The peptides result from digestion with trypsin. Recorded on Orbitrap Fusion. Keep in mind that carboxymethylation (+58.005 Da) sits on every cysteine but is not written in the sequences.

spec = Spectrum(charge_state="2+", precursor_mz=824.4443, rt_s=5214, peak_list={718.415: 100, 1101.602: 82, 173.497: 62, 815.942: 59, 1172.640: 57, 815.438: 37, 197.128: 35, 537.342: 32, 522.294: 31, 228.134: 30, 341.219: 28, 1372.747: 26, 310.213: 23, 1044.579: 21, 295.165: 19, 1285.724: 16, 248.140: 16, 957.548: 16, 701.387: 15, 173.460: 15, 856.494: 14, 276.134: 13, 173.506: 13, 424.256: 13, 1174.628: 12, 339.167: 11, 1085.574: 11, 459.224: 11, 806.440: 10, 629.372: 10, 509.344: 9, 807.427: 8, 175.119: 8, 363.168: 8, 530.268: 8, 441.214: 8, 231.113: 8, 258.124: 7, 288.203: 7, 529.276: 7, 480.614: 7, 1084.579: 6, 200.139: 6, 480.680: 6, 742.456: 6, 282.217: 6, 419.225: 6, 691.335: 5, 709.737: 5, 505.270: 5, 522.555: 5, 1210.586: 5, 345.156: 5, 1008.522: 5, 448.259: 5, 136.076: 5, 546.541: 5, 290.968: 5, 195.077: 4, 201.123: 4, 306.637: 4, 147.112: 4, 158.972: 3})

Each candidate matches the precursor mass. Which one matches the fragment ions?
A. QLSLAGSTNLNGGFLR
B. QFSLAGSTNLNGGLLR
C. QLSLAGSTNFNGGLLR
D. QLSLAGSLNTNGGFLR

The peptide is QFSLAGSTNLNGGLLR (B). The number of matched b and y ions is 2 for A, 14 for B, 3 for C and 2 for D.

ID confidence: 99%
Ion assignments: 175.119 -> y1; 200.139 -> internal NL-CO; 201.123 -> internal SL; 228.134 -> internal NL; 248.140 -> a2; 258.124 -> b2-H2O; 276.134 -> b2; 288.203 -> y2; 341.219 -> internal GGLL; 345.156 -> b3-H2O; 363.168 -> b3; 419.225 -> internal FSLA; 459.224 -> b4-NH3; 529.276 -> b5-H2O; 629.372 -> y6; 691.335 -> b7; 742.456 -> y7; 815.438 -> p-H2O^2+; 815.942 -> p-H2O^2+ M+1; 856.494 -> y8; 957.548 -> y9; 1044.579 -> y10; 1084.579 -> y11-NH3; 1101.602 -> y11; 1172.640 -> y12; 1285.724 -> y13; 1372.747 -> y14